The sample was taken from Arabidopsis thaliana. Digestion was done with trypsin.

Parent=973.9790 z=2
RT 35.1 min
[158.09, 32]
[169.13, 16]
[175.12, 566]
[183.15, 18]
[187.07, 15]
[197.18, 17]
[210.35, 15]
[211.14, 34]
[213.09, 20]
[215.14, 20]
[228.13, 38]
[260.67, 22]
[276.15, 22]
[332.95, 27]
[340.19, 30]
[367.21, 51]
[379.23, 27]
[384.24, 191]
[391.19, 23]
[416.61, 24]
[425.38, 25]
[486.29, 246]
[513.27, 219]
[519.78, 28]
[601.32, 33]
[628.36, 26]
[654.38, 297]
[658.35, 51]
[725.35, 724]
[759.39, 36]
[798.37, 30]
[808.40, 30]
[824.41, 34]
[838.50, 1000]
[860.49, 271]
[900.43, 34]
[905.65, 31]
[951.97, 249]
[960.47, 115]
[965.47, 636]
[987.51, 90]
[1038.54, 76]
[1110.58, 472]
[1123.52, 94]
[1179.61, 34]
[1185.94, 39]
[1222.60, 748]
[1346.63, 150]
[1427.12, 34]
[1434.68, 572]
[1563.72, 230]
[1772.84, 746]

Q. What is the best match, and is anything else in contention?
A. LNREPDVYSNTGPITDR
P(correct): 99%
Other possibilities: none found

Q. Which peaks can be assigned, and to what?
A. 158.09 y(1)-NH3 | 175.12 y(1) | 183.15 internal PI-CO | 211.14 internal PI | 213.09 internal PD | 215.14 internal IT | 228.13 b(2) | 367.21 b(3)-NH3 | 384.24 b(3) | 391.19 y(3) | 513.27 b(4) | 601.32 y(5) | 658.35 y(6) | 725.35 b(6) | 759.39 y(7) | 824.41 b(7) | 960.47 y(9) | 965.47 parent-NH3++ | 1123.52 y(10) | 1222.60 y(11) | 1346.63 b(12) | 1434.68 y(13) | 1563.72 y(14) | 1772.84 b(16)

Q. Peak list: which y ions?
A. y1, y3, y5, y6, y7, y9, y10, y11, y13 and y14.